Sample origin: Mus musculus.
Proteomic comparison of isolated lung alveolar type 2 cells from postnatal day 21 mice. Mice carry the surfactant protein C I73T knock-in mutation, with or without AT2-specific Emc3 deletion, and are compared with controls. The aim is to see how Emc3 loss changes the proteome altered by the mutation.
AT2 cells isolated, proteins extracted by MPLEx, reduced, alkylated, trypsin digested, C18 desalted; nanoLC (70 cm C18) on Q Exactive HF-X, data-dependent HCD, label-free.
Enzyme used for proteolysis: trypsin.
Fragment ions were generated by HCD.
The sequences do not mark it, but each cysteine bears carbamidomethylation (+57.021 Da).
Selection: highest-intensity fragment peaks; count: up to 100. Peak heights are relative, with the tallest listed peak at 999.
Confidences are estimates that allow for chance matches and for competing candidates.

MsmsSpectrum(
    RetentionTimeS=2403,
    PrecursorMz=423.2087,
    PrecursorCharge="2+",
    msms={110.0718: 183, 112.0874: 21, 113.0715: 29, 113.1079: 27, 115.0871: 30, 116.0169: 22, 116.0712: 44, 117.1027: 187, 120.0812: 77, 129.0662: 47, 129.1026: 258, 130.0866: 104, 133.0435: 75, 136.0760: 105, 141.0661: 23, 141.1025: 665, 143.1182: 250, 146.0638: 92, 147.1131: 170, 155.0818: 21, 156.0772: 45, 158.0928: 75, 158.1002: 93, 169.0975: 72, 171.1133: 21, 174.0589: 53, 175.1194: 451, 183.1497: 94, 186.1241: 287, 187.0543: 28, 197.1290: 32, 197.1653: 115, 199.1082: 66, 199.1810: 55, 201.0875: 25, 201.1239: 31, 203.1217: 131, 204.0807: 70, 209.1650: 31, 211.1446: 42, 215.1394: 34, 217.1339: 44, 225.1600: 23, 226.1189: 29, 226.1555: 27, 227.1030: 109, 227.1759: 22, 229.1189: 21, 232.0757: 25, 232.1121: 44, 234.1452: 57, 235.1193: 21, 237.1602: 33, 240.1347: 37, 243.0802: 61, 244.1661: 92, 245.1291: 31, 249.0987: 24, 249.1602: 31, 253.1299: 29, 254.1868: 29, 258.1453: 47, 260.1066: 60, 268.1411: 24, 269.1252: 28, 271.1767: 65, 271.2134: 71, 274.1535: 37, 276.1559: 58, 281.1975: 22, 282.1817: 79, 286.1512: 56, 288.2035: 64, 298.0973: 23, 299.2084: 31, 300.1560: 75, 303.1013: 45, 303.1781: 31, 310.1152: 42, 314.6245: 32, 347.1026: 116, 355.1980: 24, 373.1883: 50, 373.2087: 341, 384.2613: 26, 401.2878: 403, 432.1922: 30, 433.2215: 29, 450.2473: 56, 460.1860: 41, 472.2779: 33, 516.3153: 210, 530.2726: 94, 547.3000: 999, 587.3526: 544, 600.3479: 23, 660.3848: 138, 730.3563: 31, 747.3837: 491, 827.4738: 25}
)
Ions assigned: 147.1131 (y1+), 276.1559 (y2+), 373.2087 (y3+), 472.2779 (y4+), 174.0589 (b1+), 303.1013 (b2+), 129.1026 (y1-H2O+), 130.0866 (y1-NH3+), 258.1453 (y2-H2O+), 355.1980 (y3-H2O+), 146.0638 (a1+)
Proposed sequence: [+42.0106]-MEAVPEK (prob. 0.90)
Molecular formula: C36H60N8O13S | Calculated monoisotopic mass: 844.4001 Da | Error: +3.3 ppm | Share of listed intensity explained: 13% | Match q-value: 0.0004 | Measured neutral mass: 844.403 Da | Residues whose order the peaks leave open: none
Further peaks fit a co-eluting peptide: VCADLIR [z=2] - 175.1194 (y1+), 260.1066 (b2+), 288.2035 (y2+), 401.2878 (y3+), 516.3153 (y4+), 587.3526 (y5+), 747.3837 (y6+)